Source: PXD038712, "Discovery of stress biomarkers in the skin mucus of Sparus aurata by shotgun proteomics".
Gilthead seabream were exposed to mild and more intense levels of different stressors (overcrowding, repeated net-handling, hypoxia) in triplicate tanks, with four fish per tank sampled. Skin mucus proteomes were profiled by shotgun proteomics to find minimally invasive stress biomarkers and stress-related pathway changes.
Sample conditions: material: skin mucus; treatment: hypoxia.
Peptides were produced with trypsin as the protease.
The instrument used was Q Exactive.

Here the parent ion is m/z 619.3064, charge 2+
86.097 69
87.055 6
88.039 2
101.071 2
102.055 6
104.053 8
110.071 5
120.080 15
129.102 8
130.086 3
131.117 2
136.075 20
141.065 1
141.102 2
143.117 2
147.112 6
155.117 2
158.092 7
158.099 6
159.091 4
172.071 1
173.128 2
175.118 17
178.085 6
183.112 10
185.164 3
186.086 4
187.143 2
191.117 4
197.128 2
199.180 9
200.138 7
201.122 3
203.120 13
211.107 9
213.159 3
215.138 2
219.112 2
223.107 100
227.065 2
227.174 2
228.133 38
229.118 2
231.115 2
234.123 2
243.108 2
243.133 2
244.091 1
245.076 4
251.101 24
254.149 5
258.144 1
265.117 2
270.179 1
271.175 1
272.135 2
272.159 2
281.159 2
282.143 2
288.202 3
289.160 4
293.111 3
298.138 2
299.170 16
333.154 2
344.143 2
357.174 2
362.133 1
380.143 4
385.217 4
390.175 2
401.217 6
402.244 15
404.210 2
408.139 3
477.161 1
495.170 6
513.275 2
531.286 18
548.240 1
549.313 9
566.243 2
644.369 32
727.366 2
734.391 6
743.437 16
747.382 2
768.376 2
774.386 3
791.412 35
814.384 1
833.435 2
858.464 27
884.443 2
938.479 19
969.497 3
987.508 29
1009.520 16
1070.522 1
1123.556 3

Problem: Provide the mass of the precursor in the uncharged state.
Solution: 1236.598 Da; that is (m/z − 1.00728) times 2.

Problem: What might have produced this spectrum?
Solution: SYEDVLENIR
Confidence in the match: confident, 99%

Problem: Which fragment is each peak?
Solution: 86.097: imm(L/I); 87.055: imm(N); 88.039: imm(D); 102.055: imm(E); 136.075: imm(Y); 158.092: y1-NH3; 175.118: y1; 185.164: VL-CO internal; 213.159: VL internal; 215.138: LE-CO internal; 223.107: a2; 227.065: ED-H2O internal; 243.133: LE internal; 244.091: EN internal; 245.076: ED internal; 251.101: b2; 265.117: YE-CO internal; 271.175: y2-NH3; 288.202: y2; 293.111: YE internal; 344.143: EDV internal; 357.174: LEN internal; 362.133: b3-H2O; 380.143: b3; 385.217: y3-NH3; 402.244: y3; 408.139: YED internal; 477.161: b4-H2O; 495.170: b4; 513.275: y4-H2O; 531.286: y4; 644.369: y5; 743.437: y6; 858.464: y7; 969.497: y8-H2O; 987.508: y8
Likely interfering peptide: LNAFGNAFLNR (2+), giving 228.133: b2; 289.160: y2; 299.170: b3; 549.313: y4; 734.391: y6; 791.412: y7; 938.479: y8; 1009.520: y9; 1123.556: y10